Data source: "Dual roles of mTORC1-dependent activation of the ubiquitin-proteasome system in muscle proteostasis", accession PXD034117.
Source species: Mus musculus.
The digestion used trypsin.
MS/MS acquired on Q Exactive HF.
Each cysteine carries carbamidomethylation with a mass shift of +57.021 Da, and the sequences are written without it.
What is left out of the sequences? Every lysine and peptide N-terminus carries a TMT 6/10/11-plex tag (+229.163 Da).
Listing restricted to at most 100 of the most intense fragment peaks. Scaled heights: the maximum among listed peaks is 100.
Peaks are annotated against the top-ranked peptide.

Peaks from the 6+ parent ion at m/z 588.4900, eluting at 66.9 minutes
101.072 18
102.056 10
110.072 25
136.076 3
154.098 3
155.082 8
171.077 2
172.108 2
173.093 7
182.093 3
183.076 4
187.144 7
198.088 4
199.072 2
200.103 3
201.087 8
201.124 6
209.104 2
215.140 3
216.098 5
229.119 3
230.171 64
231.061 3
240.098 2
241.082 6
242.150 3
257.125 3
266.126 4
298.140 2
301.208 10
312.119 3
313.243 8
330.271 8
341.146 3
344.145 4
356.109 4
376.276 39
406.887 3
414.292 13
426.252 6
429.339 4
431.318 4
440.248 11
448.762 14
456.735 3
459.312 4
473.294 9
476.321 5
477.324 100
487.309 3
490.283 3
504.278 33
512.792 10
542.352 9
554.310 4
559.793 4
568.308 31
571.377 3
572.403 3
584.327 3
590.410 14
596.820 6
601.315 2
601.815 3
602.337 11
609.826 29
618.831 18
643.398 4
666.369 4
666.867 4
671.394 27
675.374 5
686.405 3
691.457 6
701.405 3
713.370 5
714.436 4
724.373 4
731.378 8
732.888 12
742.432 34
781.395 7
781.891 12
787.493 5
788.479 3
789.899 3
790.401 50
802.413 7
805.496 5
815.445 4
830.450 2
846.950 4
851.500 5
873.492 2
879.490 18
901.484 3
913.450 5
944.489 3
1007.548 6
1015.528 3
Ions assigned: 376.276 is y1 +K, 477.324 is y2 +T, 590.410 is y3 +L, 691.457 is y4 +T, 805.496 is y5 +N, 301.208 is b1 +A, 414.292 is b2 +L, 542.352 is b3 +Q, 671.394 is b4 +E, 742.432 is b5 +A, 879.490 is b6 +H, 440.248 is b6 2+, 1007.548 is b7 +Q, 504.278 is b7 2+, 568.308 is b8 2+ +Q, 618.831 is b9 2+ +T, 675.374 is b10 2+ +L, 732.888 is b11 2+ +D, 790.401 is b12 2+ +D, 846.950 is b13 2+ +L, 459.312 is y2-H2O, 572.403 is y3-H2O, 787.493 is y5-H2O, 788.479 is y5-NH3, 559.793 is b8-NH3 2+, 609.826 is b9-H2O 2+, 666.369 is b10-H2O 2+, 666.867 is b10-NH3 2+, 724.373 is b11-NH3 2+, 781.395 is b12-H2O 2+, 781.891 is b12-NH3 2+, 643.398 is a4, 714.436 is a5, 851.500 is a6, 172.108 is internal-QA-CO, 173.093 is internal-EA-CO, 183.076 is internal-EA-H2O, 187.144 is internal-TL-CO, 198.088 is internal-NT-H2O, 200.103 is internal-QA, 201.087 is internal-EA, 201.124 is internal-LD-CO, 209.104 is internal-AH, 215.140 is internal-TL, 216.098 is internal-NT, 229.119 is internal-LD, 231.061 is internal-DD, 242.150 is internal-LQ, 257.125 is internal-QQ, 266.126 is internal-HQ, 344.145 is internal-LDD, 473.294 is internal-DK, 571.377 is internal-KVN, 584.327 is internal-EDK-H2O, 602.337 is internal-EDK, 686.405 is internal-DKVN, 701.405 is internal-EDKV, 731.378 is internal-EEDK, 101.072 is immonium Q, 102.056 is immonium E, 110.072 is immonium H, 230.171 is intact tag
Likeliest peptide: ALQEAHQQTLDDLQAEEDKVNTLTK [0.99]
Modified residues: only the fixed ones; Error: +0.9 ppm; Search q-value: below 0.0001; Measured neutral mass: 3524.896 Da; Order not shown by the fragments: Q14-V20